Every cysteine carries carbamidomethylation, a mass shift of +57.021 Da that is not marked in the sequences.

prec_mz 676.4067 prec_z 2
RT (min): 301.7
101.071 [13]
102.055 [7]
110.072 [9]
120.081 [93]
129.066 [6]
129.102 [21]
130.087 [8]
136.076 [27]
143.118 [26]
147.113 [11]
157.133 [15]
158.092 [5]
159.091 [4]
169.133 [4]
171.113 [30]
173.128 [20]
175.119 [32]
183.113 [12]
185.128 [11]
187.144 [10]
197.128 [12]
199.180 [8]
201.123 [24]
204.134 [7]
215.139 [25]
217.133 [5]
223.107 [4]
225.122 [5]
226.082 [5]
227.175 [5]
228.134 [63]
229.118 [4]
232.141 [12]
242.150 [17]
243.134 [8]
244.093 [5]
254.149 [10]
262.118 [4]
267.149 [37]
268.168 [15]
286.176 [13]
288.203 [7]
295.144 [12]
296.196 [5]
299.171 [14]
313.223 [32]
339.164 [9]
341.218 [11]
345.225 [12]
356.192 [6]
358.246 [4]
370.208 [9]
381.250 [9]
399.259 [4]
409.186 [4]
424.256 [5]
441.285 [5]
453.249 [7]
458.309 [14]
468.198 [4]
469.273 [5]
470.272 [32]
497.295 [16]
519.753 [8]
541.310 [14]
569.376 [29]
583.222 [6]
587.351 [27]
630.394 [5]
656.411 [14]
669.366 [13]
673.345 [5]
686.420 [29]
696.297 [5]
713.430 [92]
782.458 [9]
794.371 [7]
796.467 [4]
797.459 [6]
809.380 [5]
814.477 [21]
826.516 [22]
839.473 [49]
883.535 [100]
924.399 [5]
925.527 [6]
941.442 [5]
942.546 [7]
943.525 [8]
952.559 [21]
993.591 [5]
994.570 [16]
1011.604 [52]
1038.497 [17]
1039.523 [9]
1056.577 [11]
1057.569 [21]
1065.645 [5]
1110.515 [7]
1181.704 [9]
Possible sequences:
#1 VAGLQGLGSPALIR (99%)
Explained intensity: 37% | Protein: Protein DDI1 homolog 1 (DDI1, Q8WTU0) | Location: 134-147 | Species: Homo sapiens | Order taken from the database: V1-A2, P10-L12
Labelled peaks: immonium Q at 101.07; a2 at 143.12; y1-17 at 158.09; b2 at 171.11; y1 at 175.12; b3 at 228.13; AGL internal at 242.15; y2 at 288.20; GLQ internal at 299.17; a4 at 313.22; b4 at 341.22; GLQG internal at 356.19; AGLQ internal at 370.21; a5 at 441.29; b5 at 469.27; y10-18^2 at 497.30; y5 at 569.38; y6 at 656.41; y7 at 713.43; y8 at 826.52; y9 at 883.54; y10-18 at 993.59; y10-17 at 994.57; y12 at 1181.70

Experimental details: Origin (species): Homo sapiens. Recorded for this sample: material: ejaculated spermatozoa. Cleaved with trypsin. Fragmentation used: HCD.